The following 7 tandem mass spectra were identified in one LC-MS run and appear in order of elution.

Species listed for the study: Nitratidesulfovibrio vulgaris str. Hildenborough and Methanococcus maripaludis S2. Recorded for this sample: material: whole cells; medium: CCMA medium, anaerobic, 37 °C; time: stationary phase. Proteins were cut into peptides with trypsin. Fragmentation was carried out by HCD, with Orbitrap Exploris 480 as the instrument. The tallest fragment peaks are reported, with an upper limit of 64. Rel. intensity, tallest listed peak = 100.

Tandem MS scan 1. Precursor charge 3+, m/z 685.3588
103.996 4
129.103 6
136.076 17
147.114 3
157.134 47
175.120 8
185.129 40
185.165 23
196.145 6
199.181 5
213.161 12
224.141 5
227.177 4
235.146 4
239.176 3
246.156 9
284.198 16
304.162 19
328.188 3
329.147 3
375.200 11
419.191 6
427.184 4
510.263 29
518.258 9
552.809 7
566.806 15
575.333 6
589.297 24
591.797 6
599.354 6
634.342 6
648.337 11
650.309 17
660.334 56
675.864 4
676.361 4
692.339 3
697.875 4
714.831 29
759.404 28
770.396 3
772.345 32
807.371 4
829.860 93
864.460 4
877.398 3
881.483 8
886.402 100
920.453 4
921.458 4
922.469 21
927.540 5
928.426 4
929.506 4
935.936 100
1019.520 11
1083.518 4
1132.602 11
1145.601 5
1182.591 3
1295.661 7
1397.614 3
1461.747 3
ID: IVDKHPDVDIYVAAVDER
Reliability: 0.99
Elemental formula: C91H144N24O30 | Calculated mass: 2053.0480 Da | Precursor mass error: +3.2 ppm | Backbone bonds with an ion: 11 of 17 | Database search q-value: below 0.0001 | Source protein: Uracil phosphoribosyltransferase (upp, Q72DA4)
Fragment ions:
103.996 4 unknown
129.103 6 unknown
136.076 17 imm Y
147.114 3 unknown
157.134 47 unknown
175.120 8 y1
185.129 40 unknown
185.165 23 a2
196.145 6 unknown
199.181 5 unknown
213.161 12 b2
224.141 5 unknown
227.177 4 unknown
235.146 4 unknown
239.176 3 unknown
246.156 9 unknown
284.198 16 unknown
304.162 19 y2
328.188 3 b3
329.147 3 unknown
375.200 11 unknown
419.191 6 y3
427.184 4 int PDVD
510.263 29 b9(2+)
518.258 9 y4
552.809 7 unknown
566.806 15 b10(2+)
575.333 6 b5-H2O
589.297 24 y5
591.797 6 unknown
599.354 6 unknown
634.342 6 unknown
648.337 11 b11(2+)
650.309 17 unknown
660.334 56 y6
675.864 4 unknown
676.361 4 unknown
692.339 3 unknown
697.875 4 b12(2+)
714.831 29 unknown
759.404 28 y7
770.396 3 unknown
772.345 32 unknown
807.371 4 unknown
829.860 93 unknown
864.460 4 unknown
877.398 3 unknown
881.483 8 unknown
886.402 100 unknown
920.453 4 unknown
921.458 4 y16(2+)
922.469 21 y8
927.540 5 unknown
928.426 4 unknown
929.506 4 unknown
935.936 100 unknown
1019.520 11 b9
1083.518 4 unknown
1132.602 11 b10
1145.601 5 unknown
1182.591 3 unknown
1295.661 7 b11
1397.614 3 unknown
1461.747 3 unknown

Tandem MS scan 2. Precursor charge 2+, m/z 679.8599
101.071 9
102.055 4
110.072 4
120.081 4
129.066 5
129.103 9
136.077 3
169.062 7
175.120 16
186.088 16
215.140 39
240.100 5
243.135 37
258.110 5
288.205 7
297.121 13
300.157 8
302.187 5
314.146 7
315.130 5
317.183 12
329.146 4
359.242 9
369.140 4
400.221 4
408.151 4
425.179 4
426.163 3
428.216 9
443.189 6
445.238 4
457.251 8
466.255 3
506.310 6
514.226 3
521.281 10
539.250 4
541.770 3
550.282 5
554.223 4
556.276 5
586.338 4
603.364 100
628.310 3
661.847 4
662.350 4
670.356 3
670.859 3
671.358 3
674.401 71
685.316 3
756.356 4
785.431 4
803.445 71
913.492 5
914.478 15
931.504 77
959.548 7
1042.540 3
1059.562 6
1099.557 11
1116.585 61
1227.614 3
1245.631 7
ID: LEGQQEAPFALR
Reliability: 0.99
Elemental formula: C60H95N17O19 | Calculated mass: 1357.6990 Da | Precursor mass error: +4.6 ppm | Backbone bonds with an ion: 11 of 11 | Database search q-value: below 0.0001 | Source protein: Glucose-6-phosphate isomerase (pgi, Q725H4)
Fragment ions:
101.071 9 imm Q
102.055 4 imm E
110.072 4 unknown
120.081 4 imm F
129.066 5 unknown
129.103 9 unknown
136.077 3 unknown
169.062 7 unknown
175.120 16 y1
186.088 16 int GQ
215.140 39 a2
240.100 5 int QE-H2O
243.135 37 b2
258.110 5 int QE
288.205 7 y2
297.121 13 int EGQ-H2O
300.157 8 b3
302.187 5 unknown
314.146 7 int GQQ
315.130 5 int EGQ
317.183 12 unknown
329.146 4 int QEA
359.242 9 y3
369.140 4 unknown
400.221 4 a4
408.151 4 unknown
425.179 4 unknown
426.163 3 unknown
428.216 9 b4
443.189 6 int EGQQ
445.238 4 unknown
457.251 8 y8-H2O(2+)
466.255 3 y8(2+)
506.310 6 y4
514.226 3 unknown
521.281 10 y9-H2O(2+)
539.250 4 b5-NH3
541.770 3 unknown
550.282 5 y10-NH3(2+)
554.223 4 unknown
556.276 5 b5
586.338 4 y5-NH3
603.364 100 y5
628.310 3 unknown
661.847 4 unknown
662.350 4 unknown
670.356 3 unknown
670.859 3 p-H2O(2+)
671.358 3 p-H2O(2+) isotope
674.401 71 y6
685.316 3 b6
756.356 4 b7
785.431 4 y7-H2O
803.445 71 y7
913.492 5 y8-H2O
914.478 15 y8-NH3
931.504 77 y8
959.548 7 unknown
1042.540 3 y9-NH3
1059.562 6 y9
1099.557 11 y10-NH3
1116.585 61 y10
1227.614 3 y11-H2O
1245.631 7 y11

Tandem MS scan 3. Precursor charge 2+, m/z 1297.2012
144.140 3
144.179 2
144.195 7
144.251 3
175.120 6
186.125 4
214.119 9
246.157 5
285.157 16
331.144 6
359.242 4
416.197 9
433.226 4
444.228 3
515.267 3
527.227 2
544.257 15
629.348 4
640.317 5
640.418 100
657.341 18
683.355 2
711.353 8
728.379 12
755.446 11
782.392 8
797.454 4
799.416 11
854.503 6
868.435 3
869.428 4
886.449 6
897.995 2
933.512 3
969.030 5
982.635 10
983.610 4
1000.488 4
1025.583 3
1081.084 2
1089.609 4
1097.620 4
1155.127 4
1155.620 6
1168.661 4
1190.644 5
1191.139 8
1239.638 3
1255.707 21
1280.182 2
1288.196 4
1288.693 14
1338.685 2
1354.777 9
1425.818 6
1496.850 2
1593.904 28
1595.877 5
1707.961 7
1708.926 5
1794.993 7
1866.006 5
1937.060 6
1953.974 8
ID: NVAMQIAASNPAAVSADKVDPALIAR
Reliability: 0.99
Elemental formula: C111H189N33O36S | Calculated mass: 2592.3694 Da | Precursor mass error: +7.1 ppm | Backbone bonds with an ion: 18 of 25 | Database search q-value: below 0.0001 | Source protein: Elongation factor Ts (tsf, Q72DQ6)
Fragment ions:
144.140 3 unknown
144.179 2 unknown
144.195 7 unknown
144.251 3 unknown
175.120 6 y1
186.125 4 a2
214.119 9 b2
246.157 5 y2
285.157 16 b3
331.144 6 int AMQ
359.242 4 y3
416.197 9 b4
433.226 4 unknown
444.228 3 int AMQI
515.267 3 unknown
527.227 2 b5-NH3
544.257 15 b5
629.348 4 a6
640.317 5 b6-NH3
640.418 100 y6
657.341 18 b6
683.355 2 unknown
711.353 8 b7-NH3
728.379 12 b7
755.446 11 y7
782.392 8 b8-NH3
797.454 4 y16(2+)
799.416 11 b8
854.503 6 unknown
868.435 3 b9-H2O
869.428 4 b9-NH3
886.449 6 b9
897.995 2 y18(2+)
933.512 3 y19(2+)
969.030 5 y20(2+)
982.635 10 unknown
983.610 4 unknown
1000.488 4 b10
1025.583 3 y21(2+)
1081.084 2 y22-NH3(2+)
1089.609 4 y22(2+)
1097.620 4 unknown
1155.127 4 y23(2+)
1155.620 6 y23(2+) isotope
1168.661 4 unknown
1190.644 5 y24(2+)
1191.139 8 y24(2+) isotope
1239.638 3 unknown
1255.707 21 y12
1280.182 2 unknown
1288.196 4 p-H2O(2+)
1288.693 14 p-NH3(2+)
1338.685 2 b14
1354.777 9 y13
1425.818 6 y14
1496.850 2 y15
1593.904 28 y16
1595.877 5 unknown
1707.961 7 y17
1708.926 5 unknown
1794.993 7 y18
1866.006 5 y19
1937.060 6 y20
1953.974 8 b20

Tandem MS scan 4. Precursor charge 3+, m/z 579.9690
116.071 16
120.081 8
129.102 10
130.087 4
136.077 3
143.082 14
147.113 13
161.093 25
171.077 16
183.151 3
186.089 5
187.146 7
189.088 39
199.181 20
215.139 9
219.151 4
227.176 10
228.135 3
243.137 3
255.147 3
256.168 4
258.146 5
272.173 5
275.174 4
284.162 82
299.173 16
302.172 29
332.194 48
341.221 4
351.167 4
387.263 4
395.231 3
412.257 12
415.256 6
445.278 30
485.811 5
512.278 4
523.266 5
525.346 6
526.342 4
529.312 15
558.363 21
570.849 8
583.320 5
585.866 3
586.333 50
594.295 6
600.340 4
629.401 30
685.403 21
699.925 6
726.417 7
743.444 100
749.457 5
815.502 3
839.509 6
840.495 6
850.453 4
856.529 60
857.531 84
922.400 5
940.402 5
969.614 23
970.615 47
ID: GTGYVFEDAIVGGSIPR
Reliability: 0.90
Elemental formula: C78H120N20O25 | Calculated mass: 1736.8733 Da | Precursor mass error: +6.8 ppm | Backbone bonds with an ion: 5 of 16 | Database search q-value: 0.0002 | Source protein: Elongation factor G (DVU_0881, Q72DP8)
Fragment ions:
116.071 16 unknown
120.081 8 imm F
129.102 10 unknown
130.087 4 unknown
136.077 3 imm Y
143.082 14 unknown
147.113 13 unknown
161.093 25 unknown
171.077 16 unknown
183.151 3 unknown
186.089 5 unknown
187.146 7 unknown
189.088 39 unknown
199.181 20 unknown
215.139 9 unknown
219.151 4 unknown
227.176 10 unknown
228.135 3 y4-NH3(2+)
243.137 3 unknown
255.147 3 y2-NH3
256.168 4 unknown
258.146 5 unknown
272.173 5 y2
275.174 4 unknown
284.162 82 unknown
299.173 16 unknown
302.172 29 unknown
332.194 48 unknown
341.221 4 unknown
351.167 4 unknown
387.263 4 unknown
395.231 3 unknown
412.257 12 unknown
415.256 6 unknown
445.278 30 unknown
485.811 5 unknown
512.278 4 unknown
523.266 5 unknown
525.346 6 unknown
526.342 4 unknown
529.312 15 y5
558.363 21 unknown
570.849 8 unknown
583.320 5 unknown
585.866 3 unknown
586.333 50 y6
594.295 6 unknown
600.340 4 unknown
629.401 30 unknown
685.403 21 y7
699.925 6 unknown
726.417 7 unknown
743.444 100 unknown
749.457 5 unknown
815.502 3 unknown
839.509 6 unknown
840.495 6 unknown
850.453 4 unknown
856.529 60 unknown
857.531 84 unknown
922.400 5 b9-H2O
940.402 5 b9
969.614 23 unknown
970.615 47 unknown
Probable second peptide in the scan: STLLNALIGQK (2+), giving y1 147.113, b2 189.088, y2 275.174, b3 302.172, y3 332.194, b4 415.256, y4 445.278, y5 558.363, b6 600.340, y6 629.401, y7 743.444, y8 856.529, y9 969.614

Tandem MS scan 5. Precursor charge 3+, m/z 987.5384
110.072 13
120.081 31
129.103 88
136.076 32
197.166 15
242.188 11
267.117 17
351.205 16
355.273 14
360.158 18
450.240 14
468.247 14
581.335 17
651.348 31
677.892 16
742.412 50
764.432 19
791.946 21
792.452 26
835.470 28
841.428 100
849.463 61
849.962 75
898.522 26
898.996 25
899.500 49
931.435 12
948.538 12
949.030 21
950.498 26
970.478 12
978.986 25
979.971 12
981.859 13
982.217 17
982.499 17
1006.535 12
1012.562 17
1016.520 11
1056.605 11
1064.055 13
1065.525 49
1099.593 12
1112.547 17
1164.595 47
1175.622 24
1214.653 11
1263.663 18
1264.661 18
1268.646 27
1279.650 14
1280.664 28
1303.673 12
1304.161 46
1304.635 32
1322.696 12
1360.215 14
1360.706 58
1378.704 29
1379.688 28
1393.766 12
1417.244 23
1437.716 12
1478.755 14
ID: KLIAGELRDGTTVEVDVVDDALSFRIE
Reliability: 0.90
Elemental formula: C129H214N34O45 | Calculated mass: 2959.5502 Da | Precursor mass error: +14.6 ppm | Backbone bonds with an ion: 12 of 26 | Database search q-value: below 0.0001 | Source protein: Chaperone protein ClpB (clpB, Q72AW6)
Fragment ions:
110.072 13 unknown
120.081 31 imm F
129.103 88 unknown
136.076 32 unknown
197.166 15 unknown
242.188 11 b2
267.117 17 unknown
351.205 16 unknown
355.273 14 b3
360.158 18 unknown
450.240 14 unknown
468.247 14 unknown
581.335 17 unknown
651.348 31 y5
677.892 16 b13(2+)
742.412 50 b14(2+)
764.432 19 y6
791.946 21 b15(2+)
792.452 26 b15(2+) isotope
835.470 28 y7
841.428 100 unknown
849.463 61 b16(2+)
849.962 75 b16(2+) isotope
898.522 26 unknown
898.996 25 b17(2+)
899.500 49 b17(2+) isotope
931.435 12 unknown
948.538 12 b18(2+)
949.030 21 unknown
950.498 26 y8
970.478 12 unknown
978.986 25 unknown
979.971 12 unknown
981.859 13 p-NH3(3+)
982.217 17 unknown
982.499 17 unknown
1006.535 12 unknown
1012.562 17 unknown
1016.520 11 unknown
1056.605 11 unknown
1064.055 13 unknown
1065.525 49 y9
1099.593 12 unknown
1112.547 17 unknown
1164.595 47 y10
1175.622 24 unknown
1214.653 11 unknown
1263.663 18 y11
1264.661 18 y11 isotope
1268.646 27 unknown
1279.650 14 unknown
1280.664 28 unknown
1303.673 12 unknown
1304.161 46 unknown
1304.635 32 unknown
1322.696 12 unknown
1360.215 14 y25(2+)
1360.706 58 unknown
1378.704 29 y12
1379.688 28 unknown
1393.766 12 unknown
1417.244 23 unknown
1437.716 12 unknown
1478.755 14 unknown
Probable second peptide in the scan: MYPFDFYNPTHIVFGK (2+), giving y3 351.205, y8 898.522, y9 1012.562, y10 1175.622, y11 1322.696, y12 1437.716

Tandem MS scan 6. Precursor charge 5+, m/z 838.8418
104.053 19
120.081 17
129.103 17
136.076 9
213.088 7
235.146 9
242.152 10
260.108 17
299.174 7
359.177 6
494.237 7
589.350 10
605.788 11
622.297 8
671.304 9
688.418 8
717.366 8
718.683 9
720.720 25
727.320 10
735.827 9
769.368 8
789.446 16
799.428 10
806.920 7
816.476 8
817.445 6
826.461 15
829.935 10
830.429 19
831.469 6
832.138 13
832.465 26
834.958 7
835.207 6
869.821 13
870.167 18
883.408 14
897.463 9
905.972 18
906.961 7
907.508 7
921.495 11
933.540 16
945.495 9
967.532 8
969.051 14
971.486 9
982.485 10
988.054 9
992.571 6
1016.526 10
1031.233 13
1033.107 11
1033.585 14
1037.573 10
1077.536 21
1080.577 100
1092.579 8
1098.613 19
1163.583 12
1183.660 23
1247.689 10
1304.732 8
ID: EGHAVGAFNVNNMEIIQGIMQAGAEERAPLILQVSAGARK
Reliability: 0.90
Elemental formula: C180H297N55O56S2 | Calculated mass: 4189.1525 Da | Precursor mass error: +4.8 ppm | Backbone bonds with an ion: 17 of 39 | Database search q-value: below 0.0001 | Source protein: fructose-bisphosphate aldolase (fba, Q72A54)
Fragment ions:
104.053 19 imm M
120.081 17 imm F
129.103 17 y1-H2O
136.076 9 unknown
213.088 7 unknown
235.146 9 unknown
242.152 10 unknown
260.108 17 unknown
299.174 7 int IQG
359.177 6 unknown
494.237 7 b5
589.350 10 y6
605.788 11 b12(2+)
622.297 8 b7
671.304 9 b13(2+)
688.418 8 y7
717.366 8 unknown
718.683 9 unknown
720.720 25 unknown
727.320 10 b14-NH3(2+)
735.827 9 b14(2+)
769.368 8 b8
789.446 16 y23(3+)
799.428 10 y8-NH3
806.920 7 unknown
816.476 8 y8
817.445 6 unknown
826.461 15 unknown
829.935 10 unknown
830.429 19 unknown
831.469 6 unknown
832.138 13 y24(3+)
832.465 26 y24(3+) isotope
834.958 7 unknown
835.207 6 unknown
869.821 13 y25(3+)
870.167 18 unknown
883.408 14 b9
897.463 9 unknown
905.972 18 unknown
906.961 7 unknown
907.508 7 y26(3+)
921.495 11 unknown
933.540 16 y18(2+)
945.495 9 unknown
967.532 8 unknown
969.051 14 y19(2+)
971.486 9 unknown
982.485 10 b10
988.054 9 unknown
992.571 6 unknown
1016.526 10 unknown
1031.233 13 unknown
1033.107 11 unknown
1033.585 14 unknown
1037.573 10 unknown
1077.536 21 unknown
1080.577 100 unknown
1092.579 8 unknown
1098.613 19 y21(2+)
1163.583 12 unknown
1183.660 23 y23(2+)
1247.689 10 y24(2+)
1304.732 8 unknown

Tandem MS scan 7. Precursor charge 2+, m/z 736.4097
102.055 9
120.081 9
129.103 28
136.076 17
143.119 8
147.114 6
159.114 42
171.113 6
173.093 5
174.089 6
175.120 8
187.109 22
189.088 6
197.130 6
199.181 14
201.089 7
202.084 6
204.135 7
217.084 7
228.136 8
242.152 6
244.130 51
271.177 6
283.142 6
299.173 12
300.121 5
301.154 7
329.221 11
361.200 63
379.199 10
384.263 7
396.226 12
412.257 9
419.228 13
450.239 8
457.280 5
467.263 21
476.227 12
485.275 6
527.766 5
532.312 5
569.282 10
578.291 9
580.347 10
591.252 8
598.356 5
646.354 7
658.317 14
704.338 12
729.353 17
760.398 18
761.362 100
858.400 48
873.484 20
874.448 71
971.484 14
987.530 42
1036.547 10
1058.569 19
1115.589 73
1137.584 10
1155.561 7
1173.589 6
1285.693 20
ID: SVGLGALLGLDDWR
Reliability: 0.90
Elemental formula: C66H106N18O20 | Calculated mass: 1470.7831 Da | Precursor mass error: +14.8 ppm | Backbone bonds with an ion: 12 of 13 | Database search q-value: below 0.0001 | Source protein: ThiH protein (thiH, Q72AA4)
Fragment ions:
102.055 9 unknown
120.081 9 unknown
129.103 28 unknown
136.076 17 unknown
143.119 8 int GL-CO
147.114 6 unknown
159.114 42 a2
171.113 6 int GL
173.093 5 unknown
174.089 6 unknown
175.120 8 y1
187.109 22 b2
189.088 6 unknown
197.130 6 unknown
199.181 14 unknown
201.089 7 unknown
202.084 6 unknown
204.135 7 unknown
217.084 7 unknown
228.136 8 int GLG
242.152 6 int LGA
244.130 51 b3
271.177 6 unknown
283.142 6 unknown
299.173 12 int GLGA
300.121 5 unknown
301.154 7 unknown
329.221 11 unknown
361.200 63 y2
379.199 10 unknown
384.263 7 unknown
396.226 12 b5-H2O
412.257 9 unknown
419.228 13 unknown
450.239 8 unknown
457.280 5 a6
467.263 21 b6-H2O
476.227 12 y3
485.275 6 b6
527.766 5 unknown
532.312 5 unknown
569.282 10 unknown
578.291 9 unknown
580.347 10 b7-H2O
591.252 8 y4
598.356 5 b7
646.354 7 unknown
658.317 14 unknown
704.338 12 y5
729.353 17 unknown
760.398 18 unknown
761.362 100 y6
858.400 48 unknown
873.484 20 unknown
874.448 71 y7
971.484 14 unknown
987.530 42 y8
1036.547 10 unknown
1058.569 19 y9
1115.589 73 y10
1137.584 10 unknown
1155.561 7 unknown
1173.589 6 unknown
1285.693 20 y12
Probable second peptide in the scan: DRSDLAAELTTYLNNLSQGK (3+), giving y1 147.114, y2 204.135, y4 419.228, y5 532.312, y6 646.354, b6 658.317, b7 729.353, y7 760.398, b8 858.400, y8 873.484, b9 971.484, y9 1036.547